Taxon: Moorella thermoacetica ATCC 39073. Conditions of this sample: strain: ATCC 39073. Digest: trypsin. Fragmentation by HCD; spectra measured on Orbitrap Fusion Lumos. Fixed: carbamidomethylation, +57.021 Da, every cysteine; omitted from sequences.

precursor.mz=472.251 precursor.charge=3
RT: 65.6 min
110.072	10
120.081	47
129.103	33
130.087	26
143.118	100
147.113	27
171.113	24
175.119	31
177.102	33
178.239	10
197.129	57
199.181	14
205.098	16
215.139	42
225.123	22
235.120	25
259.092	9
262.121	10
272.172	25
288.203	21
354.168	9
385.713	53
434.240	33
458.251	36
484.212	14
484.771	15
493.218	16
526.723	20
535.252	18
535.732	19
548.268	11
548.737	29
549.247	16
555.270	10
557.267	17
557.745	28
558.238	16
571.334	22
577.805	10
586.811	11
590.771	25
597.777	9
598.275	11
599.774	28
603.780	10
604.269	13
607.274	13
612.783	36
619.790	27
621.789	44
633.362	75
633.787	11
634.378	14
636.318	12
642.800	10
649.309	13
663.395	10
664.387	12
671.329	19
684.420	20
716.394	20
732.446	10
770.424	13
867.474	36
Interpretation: ELGFTPHPEFLK
ID confidence: firm, 99%
Next best: -
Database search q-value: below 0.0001; Order not shown by the fragments: E1-L2, G3-F4, P8-L11
Interpreted peaks: y5 at 633.362, y6++ at 385.713, F immonium at 120.081, a2 at 215.139, y7 at 867.474, y7++ at 434.240, y1-H2O at 129.103, y1 at 147.113, y1-NH3 at 130.087, b2-H2O at 225.123, y8++ at 484.771, y6 at 770.424, y10++ at 586.811, b5 at 548.268, y10-H2O++ at 577.805, H immonium at 110.072